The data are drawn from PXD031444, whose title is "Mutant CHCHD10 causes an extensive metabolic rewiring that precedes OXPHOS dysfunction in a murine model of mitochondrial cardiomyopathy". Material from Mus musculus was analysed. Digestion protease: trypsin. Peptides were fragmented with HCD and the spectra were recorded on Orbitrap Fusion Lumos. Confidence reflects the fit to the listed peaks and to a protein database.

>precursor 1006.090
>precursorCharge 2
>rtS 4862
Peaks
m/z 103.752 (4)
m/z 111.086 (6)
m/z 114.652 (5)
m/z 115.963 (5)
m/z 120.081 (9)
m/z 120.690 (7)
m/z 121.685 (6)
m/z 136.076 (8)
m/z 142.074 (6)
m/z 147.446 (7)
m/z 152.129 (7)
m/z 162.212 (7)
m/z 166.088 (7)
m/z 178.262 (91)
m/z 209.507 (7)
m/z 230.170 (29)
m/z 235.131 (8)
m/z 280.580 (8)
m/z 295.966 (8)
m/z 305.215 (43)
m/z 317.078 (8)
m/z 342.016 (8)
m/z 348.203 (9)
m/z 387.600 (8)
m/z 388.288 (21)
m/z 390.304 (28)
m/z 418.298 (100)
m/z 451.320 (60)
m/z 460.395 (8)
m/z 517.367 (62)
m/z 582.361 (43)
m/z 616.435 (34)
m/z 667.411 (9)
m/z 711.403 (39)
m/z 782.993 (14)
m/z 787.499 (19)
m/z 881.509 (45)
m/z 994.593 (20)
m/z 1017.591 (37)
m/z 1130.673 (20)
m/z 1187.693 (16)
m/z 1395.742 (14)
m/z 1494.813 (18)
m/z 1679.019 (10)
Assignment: [+304.2071]-LVVGNTEIGIEMK[+304.2071] (0.99)
Elemental formula: C77[13C]14H157N17[15N]4O26S | Backbone bonds with an ion: 10 of 12 | Protein match: Xanthine dehydrogenase/oxidase (Xdh, Q00519)
Labelled peaks:
305.215 cleaved tag
390.304 a1
418.298 b1
451.320 y1
517.367 b2
582.361 y2
616.435 b3
711.403 y3
787.499 b5
881.509 y5
994.593 y6
1017.591 b7
1130.673 b8
1187.693 b9
1395.742 y10
1494.813 y11